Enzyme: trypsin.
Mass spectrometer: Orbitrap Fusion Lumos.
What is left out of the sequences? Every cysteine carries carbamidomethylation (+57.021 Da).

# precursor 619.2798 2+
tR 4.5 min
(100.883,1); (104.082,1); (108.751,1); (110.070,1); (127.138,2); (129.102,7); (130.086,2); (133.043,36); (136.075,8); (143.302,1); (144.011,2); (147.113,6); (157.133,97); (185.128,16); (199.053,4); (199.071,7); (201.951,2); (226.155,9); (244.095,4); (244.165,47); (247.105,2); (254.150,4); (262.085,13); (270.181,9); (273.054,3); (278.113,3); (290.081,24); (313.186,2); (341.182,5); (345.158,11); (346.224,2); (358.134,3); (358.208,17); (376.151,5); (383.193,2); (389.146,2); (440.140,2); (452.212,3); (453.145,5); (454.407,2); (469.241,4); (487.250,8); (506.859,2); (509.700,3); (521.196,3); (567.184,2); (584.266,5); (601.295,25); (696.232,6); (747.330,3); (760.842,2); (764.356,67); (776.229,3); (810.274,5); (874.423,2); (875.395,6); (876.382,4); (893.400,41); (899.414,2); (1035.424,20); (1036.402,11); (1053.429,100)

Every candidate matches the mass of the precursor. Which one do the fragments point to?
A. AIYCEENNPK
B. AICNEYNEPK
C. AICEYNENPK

C = AICEYNENPK.

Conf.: 0.99
Peaks accounted for: 1053.43 y8 | 157.13 a2 | 764.36 y6 | 244.17 y2 | 893.40 y7 | 133.04 immonium C(cam) | 601.30 y5 | 290.08 internal-CE | 1035.42 y8-H2O | 358.21 y3 | 185.13 b2 | 262.09 internal-CE-CO | 1036.40 y8-NH3 | 345.16 b3 | 226.16 y2-H2O | 487.25 y4 | 136.08 immonium Y | 129.10 y1-H2O | 875.40 y7-H2O | 147.11 y1 | 453.15 internal-CEY | 584.27 y5-NH3 | 341.18 y3-NH3 | 469.24 y4-H2O | 244.10 internal-NE | 747.33 y6-NH3 | 358.13 internal-NEN | 521.20 internal-YNEN | 278.11 internal-YN | 567.18 internal-CEYN | 130.09 y1-NH3